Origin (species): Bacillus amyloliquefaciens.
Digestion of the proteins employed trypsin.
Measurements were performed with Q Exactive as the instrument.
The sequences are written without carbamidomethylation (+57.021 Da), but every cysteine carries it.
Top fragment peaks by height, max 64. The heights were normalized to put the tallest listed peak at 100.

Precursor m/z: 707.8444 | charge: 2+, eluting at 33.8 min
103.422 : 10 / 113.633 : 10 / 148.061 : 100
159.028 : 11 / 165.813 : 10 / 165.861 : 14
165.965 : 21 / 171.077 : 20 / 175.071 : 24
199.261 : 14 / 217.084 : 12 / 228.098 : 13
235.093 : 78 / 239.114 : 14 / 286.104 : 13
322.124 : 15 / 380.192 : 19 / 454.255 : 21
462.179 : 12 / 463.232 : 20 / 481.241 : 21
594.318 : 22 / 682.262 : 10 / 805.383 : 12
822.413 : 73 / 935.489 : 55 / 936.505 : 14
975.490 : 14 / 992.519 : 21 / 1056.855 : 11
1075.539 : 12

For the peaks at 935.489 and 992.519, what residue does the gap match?
Observed difference: 57.030. Matching residue: glycine (G). Residue mass: 57.021.

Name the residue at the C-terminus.
That is glutamate (E).

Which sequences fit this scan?
LEHTINNLGTSSE
P(correct): 99%

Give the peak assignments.
* 148.061 = y_1
* 175.071 = internal-SS
* 217.084 = y_2-H2O
* 235.093 = y_2
* 239.114 = internal-HT
* 322.124 = y_3
* 380.192 = b_3
* 462.179 = y_5-H2O
* 463.232 = b_4-H2O
* 481.241 = b_4
* 594.318 = b_5
* 805.383 = b_7-NH3
* 822.413 = b_7
* 935.489 = b_8
* 975.490 = b_9-NH3
* 992.519 = b_9
* 1075.539 = b_10-H2O

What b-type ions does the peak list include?
b3, b4, b5, b7, b8 and b9.

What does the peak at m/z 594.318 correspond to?
m/z 594.318 is identified as b_5, representing the first 5 residues (LEHTI), charge 1+.